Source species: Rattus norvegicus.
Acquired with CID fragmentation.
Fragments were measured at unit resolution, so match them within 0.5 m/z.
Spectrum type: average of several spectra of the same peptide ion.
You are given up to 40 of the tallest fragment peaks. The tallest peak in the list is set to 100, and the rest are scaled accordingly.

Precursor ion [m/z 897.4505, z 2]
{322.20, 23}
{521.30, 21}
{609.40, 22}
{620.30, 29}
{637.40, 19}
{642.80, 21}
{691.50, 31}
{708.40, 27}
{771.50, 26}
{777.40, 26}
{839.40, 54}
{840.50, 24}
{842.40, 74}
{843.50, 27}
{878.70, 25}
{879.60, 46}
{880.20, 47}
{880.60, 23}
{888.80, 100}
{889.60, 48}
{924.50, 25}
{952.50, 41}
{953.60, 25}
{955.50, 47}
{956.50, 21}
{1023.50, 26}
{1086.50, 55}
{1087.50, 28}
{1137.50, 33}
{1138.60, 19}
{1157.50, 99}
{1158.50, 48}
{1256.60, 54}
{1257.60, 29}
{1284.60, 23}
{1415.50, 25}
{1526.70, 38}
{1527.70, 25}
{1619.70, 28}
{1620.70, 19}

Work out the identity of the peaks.
322.20	y2
771.50	y6
842.40	y7
955.50	y8
1086.50	y9
1157.50	y10
1256.60	y11
1526.70	y14
637.40	b6
708.40	b7
839.40	b8
952.50	b9
1023.50	b10
1137.50	b11
1284.60	b12
642.80	b12++
1619.70	b15
521.30	b5-NH3
620.30	b6-NH3
609.40	a6
924.50	a9
888.80	p-H2O++
840.50	b8 M+1
843.50	y7 M+1
953.60	b9 M+1
956.50	y8 M+1
1087.50	y9 M+1
1138.60	b11 M+1
1158.50	y10 M+1
1257.60	y11 M+1
1527.70	y14 M+1
1620.70	b15 M+1

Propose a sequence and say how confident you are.
Q[-17.0265]RAAQVAMIANFMGFR
Confidence: secure, 99%

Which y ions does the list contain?
y2, y6, y7, y8, y9, y10, y11 and y14.